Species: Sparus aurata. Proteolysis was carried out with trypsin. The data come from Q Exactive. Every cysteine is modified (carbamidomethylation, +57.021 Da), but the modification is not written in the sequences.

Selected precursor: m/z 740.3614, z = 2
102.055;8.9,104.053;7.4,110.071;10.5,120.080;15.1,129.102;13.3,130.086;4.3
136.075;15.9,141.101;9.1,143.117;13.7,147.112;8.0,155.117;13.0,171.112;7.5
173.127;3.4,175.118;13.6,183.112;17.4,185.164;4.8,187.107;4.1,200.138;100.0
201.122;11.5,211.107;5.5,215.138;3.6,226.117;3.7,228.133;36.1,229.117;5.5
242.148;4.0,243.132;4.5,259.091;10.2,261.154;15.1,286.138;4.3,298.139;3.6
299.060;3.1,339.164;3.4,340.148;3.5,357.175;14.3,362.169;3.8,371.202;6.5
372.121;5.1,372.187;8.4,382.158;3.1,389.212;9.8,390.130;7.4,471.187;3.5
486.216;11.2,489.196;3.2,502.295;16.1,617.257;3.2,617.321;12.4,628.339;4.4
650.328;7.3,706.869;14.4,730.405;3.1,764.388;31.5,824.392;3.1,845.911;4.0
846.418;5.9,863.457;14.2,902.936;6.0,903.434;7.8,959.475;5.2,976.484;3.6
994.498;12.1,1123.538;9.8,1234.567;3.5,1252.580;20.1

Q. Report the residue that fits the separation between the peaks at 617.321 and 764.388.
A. gap=147.067; residue=phenylalanine (F); residue mass=147.068

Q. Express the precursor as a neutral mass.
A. Neutral mass = 2 × (m/z − 1.00728) = 1478.708 Da.

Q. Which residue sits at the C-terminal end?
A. That is lysine (K).

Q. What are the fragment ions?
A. y1 +K (147.112); y2 +N (261.154); y3 +Q (389.212); y4 +L (502.295); y5 +D (617.321); y6 +F (764.388); y7 +V (863.457); y8 +M (994.498); y9 +E (1123.538); y10 +E (1252.580); b2 +NI (228.133); b3 +E (357.175); b4 +E (486.216); b5 +M (617.257); y1-H2O (129.102); y1-NH3 (130.086); y3-H2O (371.202); y3-NH3 (372.187); y8-H2O (976.484); y10-H2O (1234.567); b2-NH3 (211.107); b3-H2O (339.164); b3-NH3 (340.148); a2 (200.138); int. DL-CO (201.122); int. IE-CO (215.138); int. DL (229.117); int. LQ (242.148); int. IE (243.132); int. EE (259.091); int. VFD (362.169); int. EEM-H2O (372.121); int. EEM (390.130); int. EEMV (489.196); Imm-E (102.055); Imm-M (104.053); Imm-F (120.080)

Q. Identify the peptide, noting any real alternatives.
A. NIEEMVFDLQNK
Est. probability: 99%

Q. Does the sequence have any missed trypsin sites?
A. No missed cleavages.

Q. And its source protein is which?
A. Envoplakin a (evpla, A0A671YGU6), residues 1319 to 1330.

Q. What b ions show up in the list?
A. b2, b3, b4 and b5.